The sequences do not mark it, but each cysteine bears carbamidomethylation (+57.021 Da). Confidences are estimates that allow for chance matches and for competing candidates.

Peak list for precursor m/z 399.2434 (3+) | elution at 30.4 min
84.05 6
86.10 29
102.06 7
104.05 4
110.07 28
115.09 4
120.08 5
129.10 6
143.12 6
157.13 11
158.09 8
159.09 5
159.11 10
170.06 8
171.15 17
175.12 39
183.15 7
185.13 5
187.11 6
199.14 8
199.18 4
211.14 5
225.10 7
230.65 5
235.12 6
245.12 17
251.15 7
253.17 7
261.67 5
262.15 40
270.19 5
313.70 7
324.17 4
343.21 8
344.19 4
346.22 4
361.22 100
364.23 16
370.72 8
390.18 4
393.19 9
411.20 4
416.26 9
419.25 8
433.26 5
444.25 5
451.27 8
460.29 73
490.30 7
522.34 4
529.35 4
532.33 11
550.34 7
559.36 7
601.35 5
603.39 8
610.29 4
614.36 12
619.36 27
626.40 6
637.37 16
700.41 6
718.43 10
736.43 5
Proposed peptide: LLHSVSVVVSR
ID confidence: 99%
Not ruled out: none in contention
PTMs: none | Formula: C53H94N16O15 | Precursor mass error: -0.1 ppm | Matched intensity: 72% | Cleavages seen: 8 of 10 | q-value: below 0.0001 | Source protein: Mycothiol-dependent maleylpyruvate isomerase metal-binding domain-containing protein (FRAAL6196, Q0RCK5) | Position in protein: 44-54 | Protein's organism: Frankia alni
Ion assignments: imm. L/I (86.10), imm. H (110.07), y1-NH3 (158.09), internal-SV-CO (159.11), internal-VV-CO (171.15), y1 (175.12), internal-SV (187.11), internal-VV (199.14), a2 (199.18), internal-HS (225.10), y4^2 (230.65), y2-NH3 (245.12), internal-LH (251.15), y2 (262.15), internal-HSV (324.17), y3-H2O (343.21), y3-NH3 (344.19), y3 (361.22), b3 (364.23), internal-HSVS (411.20), b4-H2O (433.26), b4 (451.27), y4 (460.29), a5 (522.34), b5-H2O (532.33), b5 (550.34), y5 (559.36), b6-H2O (619.36), b6 (637.37), b7-H2O (718.43), b7 (736.43)

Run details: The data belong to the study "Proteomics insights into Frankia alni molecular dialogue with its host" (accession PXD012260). The origin of the sample is Frankia alni ACN14a. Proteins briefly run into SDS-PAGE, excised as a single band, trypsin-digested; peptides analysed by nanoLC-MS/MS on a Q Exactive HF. Sample details: strain: ACN14a. Protease for the digest: trypsin.